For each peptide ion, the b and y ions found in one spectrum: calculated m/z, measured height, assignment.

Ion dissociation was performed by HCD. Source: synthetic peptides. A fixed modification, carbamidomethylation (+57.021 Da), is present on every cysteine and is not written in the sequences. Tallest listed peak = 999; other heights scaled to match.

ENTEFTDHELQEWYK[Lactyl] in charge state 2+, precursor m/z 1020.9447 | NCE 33
110.07	600	Imm-H
244.09	999	b2
697.32	468	y4
938.46	518	y6
974.39	471	b8
1103.43	798	b9
1216.51	561	b10
1319.59	493	y9
1344.57	595	b11
1567.71	461	y11

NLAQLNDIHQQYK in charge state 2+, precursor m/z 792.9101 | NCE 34
147.11	355	y1
228.13	999	b2
299.17	452	b3
310.18	149	y2
427.23	204	b4
438.23	130	y3
566.29	143	y4
643.83	86	y10²⁺
679.35	72	y11²⁺
703.35	469	y5
816.44	206	y6
931.46	235	y7
1045.51	475	y8
1158.59	493	y9
1286.65	127	y10
1357.69	407	y11

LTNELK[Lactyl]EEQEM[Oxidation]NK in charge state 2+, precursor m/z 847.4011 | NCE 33
147.11	111	y1
215.14	29	b2
261.16	107	y2
329.18	122	b3
458.22	187	b4
571.31	44	b5
579.29	999	b9²⁺
794.33	51	y6
923.38	137	y7

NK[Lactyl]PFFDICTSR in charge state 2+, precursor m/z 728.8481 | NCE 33
175.12	338	y1
315.17	999	b2
318.66	101	y5²⁺
363.20	38	y3
412.22	117	b3
751.34	61	y6

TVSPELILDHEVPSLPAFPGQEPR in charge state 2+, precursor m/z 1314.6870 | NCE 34
175.12	999	y1
201.12	164	b2
385.21	125	b4
514.25	268	b5
627.33	305	b6
740.42	469	b7
853.50	310	b8
1105.59	224	b10
1234.63	94	b11

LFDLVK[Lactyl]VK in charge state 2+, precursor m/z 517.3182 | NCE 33
147.11	48	y1
246.18	107	y2
261.16	157	b2
376.19	275	b3
446.30	421	y3
460.78	6	y7²⁺
489.27	9	b4
545.37	276	y4
588.34	4	b5
658.45	267	y5
773.48	999	y6
920.55	374	y7